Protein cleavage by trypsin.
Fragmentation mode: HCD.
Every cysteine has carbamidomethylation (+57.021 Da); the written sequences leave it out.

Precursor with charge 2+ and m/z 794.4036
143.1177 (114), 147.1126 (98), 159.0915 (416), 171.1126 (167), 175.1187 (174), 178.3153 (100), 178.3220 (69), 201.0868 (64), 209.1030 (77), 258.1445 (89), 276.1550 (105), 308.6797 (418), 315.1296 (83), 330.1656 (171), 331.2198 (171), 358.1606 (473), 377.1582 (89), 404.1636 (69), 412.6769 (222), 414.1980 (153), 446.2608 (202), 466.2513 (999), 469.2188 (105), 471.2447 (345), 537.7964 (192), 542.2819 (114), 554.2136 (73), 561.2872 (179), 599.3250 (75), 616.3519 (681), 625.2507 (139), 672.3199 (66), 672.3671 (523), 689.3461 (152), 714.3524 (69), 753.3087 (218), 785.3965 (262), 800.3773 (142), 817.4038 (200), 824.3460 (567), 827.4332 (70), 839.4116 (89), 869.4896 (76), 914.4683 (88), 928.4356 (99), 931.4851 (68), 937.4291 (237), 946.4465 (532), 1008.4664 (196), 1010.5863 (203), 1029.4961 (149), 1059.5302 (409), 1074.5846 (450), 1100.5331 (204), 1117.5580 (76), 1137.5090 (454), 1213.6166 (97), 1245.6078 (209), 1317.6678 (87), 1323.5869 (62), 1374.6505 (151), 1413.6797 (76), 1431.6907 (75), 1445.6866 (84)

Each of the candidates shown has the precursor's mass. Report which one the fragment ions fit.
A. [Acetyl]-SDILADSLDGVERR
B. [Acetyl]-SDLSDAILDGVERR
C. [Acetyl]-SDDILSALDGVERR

Option A.

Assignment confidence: confident, 99%
Peak annotations: y(1) +R = 175.12 | y(2) +R = 331.22 | y(5) +GVE = 616.35 | y(8)^2 +SLD = 466.25 | y(10) +AD = 1117.56 | y(12)^2 +IL = 672.37 | b(3) +[Acetyl]-SDI = 358.16 | b(4) +L = 471.24 | b(5) +A = 542.28 | b(13) = 1413.68 | y(5)-NH3 = 599.33 | y(6)-NH3 = 714.35 | y(7)-NH3 = 827.43 | y(8)-NH3 = 914.47 | y(9)-NH3 = 1029.50 | y(10)-NH3 = 1100.53 | y(11)-NH3 = 1213.62 | b(8)-H2O = 839.41 | a(3) = 330.17 | precursor-H2O^2 = 785.40